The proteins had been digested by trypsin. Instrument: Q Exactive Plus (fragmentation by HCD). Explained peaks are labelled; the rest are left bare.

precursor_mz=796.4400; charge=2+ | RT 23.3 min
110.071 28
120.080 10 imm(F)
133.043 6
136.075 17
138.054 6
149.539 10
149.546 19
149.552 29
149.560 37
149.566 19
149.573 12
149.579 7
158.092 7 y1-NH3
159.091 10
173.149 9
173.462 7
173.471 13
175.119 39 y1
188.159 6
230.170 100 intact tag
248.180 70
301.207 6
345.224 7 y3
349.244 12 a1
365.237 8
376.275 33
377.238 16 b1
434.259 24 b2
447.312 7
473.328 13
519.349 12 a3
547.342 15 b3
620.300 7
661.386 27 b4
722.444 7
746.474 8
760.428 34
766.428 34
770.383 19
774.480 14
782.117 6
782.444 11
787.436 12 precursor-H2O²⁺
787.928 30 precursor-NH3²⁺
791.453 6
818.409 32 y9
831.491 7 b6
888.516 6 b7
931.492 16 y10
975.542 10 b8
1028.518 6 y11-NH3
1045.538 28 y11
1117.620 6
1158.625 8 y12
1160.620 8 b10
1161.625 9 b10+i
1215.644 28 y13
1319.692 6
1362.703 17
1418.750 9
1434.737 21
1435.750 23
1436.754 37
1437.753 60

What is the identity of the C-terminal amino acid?
Arginine (R).

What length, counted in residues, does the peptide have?
14 residues.

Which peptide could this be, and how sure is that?
1. (+229.16)-FGINIGGSGQSAVR 0.99

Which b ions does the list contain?
b1, b2, b3, b4, b6, b7, b8 and b10.

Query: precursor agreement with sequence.
The calculated m/z equals 796.4413; accordingly, the error equals -1.7 ppm.

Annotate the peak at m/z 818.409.
mz=818.409; ion=y9; description=the last 9 residues (GGSGQSAVR), charge 1+